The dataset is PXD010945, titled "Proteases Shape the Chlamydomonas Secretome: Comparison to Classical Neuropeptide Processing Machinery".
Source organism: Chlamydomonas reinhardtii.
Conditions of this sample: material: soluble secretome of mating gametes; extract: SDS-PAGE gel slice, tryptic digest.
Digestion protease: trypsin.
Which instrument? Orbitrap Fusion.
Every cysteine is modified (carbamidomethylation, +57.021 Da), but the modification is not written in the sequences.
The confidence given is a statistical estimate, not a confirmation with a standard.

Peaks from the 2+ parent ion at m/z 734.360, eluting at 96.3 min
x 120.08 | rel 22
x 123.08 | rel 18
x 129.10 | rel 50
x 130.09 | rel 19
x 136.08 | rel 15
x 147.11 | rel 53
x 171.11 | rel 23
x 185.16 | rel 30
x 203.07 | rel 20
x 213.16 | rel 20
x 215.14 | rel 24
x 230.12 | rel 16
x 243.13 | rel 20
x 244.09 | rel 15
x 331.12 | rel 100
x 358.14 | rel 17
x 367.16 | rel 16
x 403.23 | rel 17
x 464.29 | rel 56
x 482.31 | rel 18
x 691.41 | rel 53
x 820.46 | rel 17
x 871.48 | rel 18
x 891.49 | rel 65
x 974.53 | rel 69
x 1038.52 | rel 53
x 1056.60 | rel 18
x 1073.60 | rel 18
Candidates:
1. SDQVM[Oxidation]AEVQGFLK - secure, 99%
Modified residues: oxidation on M5 | Chemical formula: C63H102N16O22S | Intensity explained: 69% | Source protein: threonine--tRNA ligase (CHLRE_06g273300v5, A0A2K3DNH7) | Order not shown by the fragments: S1-D2, V8-Q9, G10-L12
Identified fragments:
ion	m/z
imm. F	120.08
y1-H2O	129.10
y1-NH3	130.09
y1	147.11
b2	203.07
int DQ	244.09
b3	331.12
y4	464.29
y6	691.41
y7	820.46
y8	891.49
y9-CH4SO	974.53
y9	1038.52
y10-CH4SO	1073.60